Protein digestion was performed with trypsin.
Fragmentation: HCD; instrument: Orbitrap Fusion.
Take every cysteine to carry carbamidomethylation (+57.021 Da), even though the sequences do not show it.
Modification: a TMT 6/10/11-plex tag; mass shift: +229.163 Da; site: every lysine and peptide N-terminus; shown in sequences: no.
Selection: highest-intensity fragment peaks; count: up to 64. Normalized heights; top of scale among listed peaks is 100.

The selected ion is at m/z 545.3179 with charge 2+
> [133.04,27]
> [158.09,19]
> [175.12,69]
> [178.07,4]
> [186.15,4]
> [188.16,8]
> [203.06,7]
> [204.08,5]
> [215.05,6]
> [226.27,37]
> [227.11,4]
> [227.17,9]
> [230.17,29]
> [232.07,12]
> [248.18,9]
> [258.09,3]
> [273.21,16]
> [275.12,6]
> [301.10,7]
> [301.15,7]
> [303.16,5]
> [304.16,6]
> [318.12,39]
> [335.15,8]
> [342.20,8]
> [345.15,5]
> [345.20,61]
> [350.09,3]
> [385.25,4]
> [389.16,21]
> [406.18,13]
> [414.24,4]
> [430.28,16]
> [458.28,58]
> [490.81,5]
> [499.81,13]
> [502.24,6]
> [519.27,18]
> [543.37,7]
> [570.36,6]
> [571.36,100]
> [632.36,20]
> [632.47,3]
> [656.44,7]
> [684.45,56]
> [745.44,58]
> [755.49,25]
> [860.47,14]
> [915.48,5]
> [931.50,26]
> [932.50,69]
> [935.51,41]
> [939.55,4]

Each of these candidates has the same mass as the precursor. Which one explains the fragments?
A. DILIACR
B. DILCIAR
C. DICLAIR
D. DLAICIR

Answer: A
Matches among the b and y ions: 11 for A, 7 for B, 5 for C and 5 for D.

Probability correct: 0.99
Peak assignments:
133.04,C(cam) immonium
158.09,y1-NH3
175.12,y1
204.08,int. AC-CO
227.17,int. IL
230.17,intact tag
232.07,int. AC
318.12,y2-NH3
335.15,y2
345.20,b1
389.16,y3-NH3
406.18,y3
430.28,a2
458.28,b2
502.24,y4-NH3
519.27,y4
543.37,a3
571.36,b3
632.36,y5
684.45,b4
745.44,y6
755.49,b5